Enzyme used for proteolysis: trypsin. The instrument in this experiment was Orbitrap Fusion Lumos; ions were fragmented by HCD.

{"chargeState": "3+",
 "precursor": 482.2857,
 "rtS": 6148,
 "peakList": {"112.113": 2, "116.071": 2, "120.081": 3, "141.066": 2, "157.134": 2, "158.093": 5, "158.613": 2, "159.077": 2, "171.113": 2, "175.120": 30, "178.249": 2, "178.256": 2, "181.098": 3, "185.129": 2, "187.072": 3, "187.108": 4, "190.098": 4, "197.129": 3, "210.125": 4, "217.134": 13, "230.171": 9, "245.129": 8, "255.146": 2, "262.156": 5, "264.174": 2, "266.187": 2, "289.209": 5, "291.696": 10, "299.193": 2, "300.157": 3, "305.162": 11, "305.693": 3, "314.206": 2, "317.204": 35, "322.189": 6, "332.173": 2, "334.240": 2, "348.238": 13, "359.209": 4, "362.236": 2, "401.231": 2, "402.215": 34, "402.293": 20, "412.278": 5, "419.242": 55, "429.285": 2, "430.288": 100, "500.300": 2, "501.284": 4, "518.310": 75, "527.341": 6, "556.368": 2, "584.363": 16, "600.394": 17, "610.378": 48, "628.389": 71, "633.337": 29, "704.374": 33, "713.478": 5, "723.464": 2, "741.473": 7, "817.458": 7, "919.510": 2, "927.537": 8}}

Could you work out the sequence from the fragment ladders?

Precursor neutral mass is 1443.835 Da (m/z 482.2857, charge state 3+).

y series, reading in from the C-terminus, initial value water plus a proton (19.018):
y1 175.120: +156.102 = R
y2 322.189: +147.069 = F
y3 419.242: +97.053 = P
y4 518.310: +99.068 = V
y5 633.337: +115.027 = D
y6 704.374: +71.037 = A
y7 817.458: +113.084 = L/I
The last y ion falls 627.38 short of MH+, which corresponds to an unread stretch

With a proton (1.007) as the starting point, the b ladder from the N-terminus reads:
b1 317.204: +316.197 = S with the terminal +229.16
b2 430.288: +113.084 = L/I
b3 527.341: +97.053 = P
b4 628.389: +101.048 = T
b5 741.473: +113.084 = L/I
b? 927.537: +186.064 = a gap that could be W, or A + D, or E + G

Matched to [TMT6plex]-SLPTIADVPFR, 1443.829 Da calc. These steps cannot tell L from I.

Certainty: 99%
Peaks accounted for:
* 120.08 = Imm-F
* 157.13 = internal IA-28
* 158.09 = y1-17
* 159.08 = internal AD-28
* 175.12 = y1
* 185.13 = internal IA
* 187.07 = internal AD
* 197.13 = internal VP
* 210.13 = y3(2+)
* 217.13 = internal PF-28
* 230.17 = cleaved tag
* 245.13 = internal PF
* 289.21 = a1
* 300.16 = internal IAD
* 305.16 = y2-17
* 317.20 = b1
* 322.19 = y2
* 401.23 = y3-18
* 402.22 = y3-17
* 402.29 = a2
* 412.28 = b2-18
* 419.24 = y3
* 430.29 = b2
* 500.30 = y4-18
* 501.28 = y4-17
* 518.31 = y4
* 527.34 = b3
* 600.39 = a4
* 610.38 = b4-18
* 628.39 = b4
* 633.34 = y5
* 704.37 = y6
* 713.48 = a5
* 723.46 = b5-18
* 741.47 = b5
* 817.46 = y7
* 927.54 = b7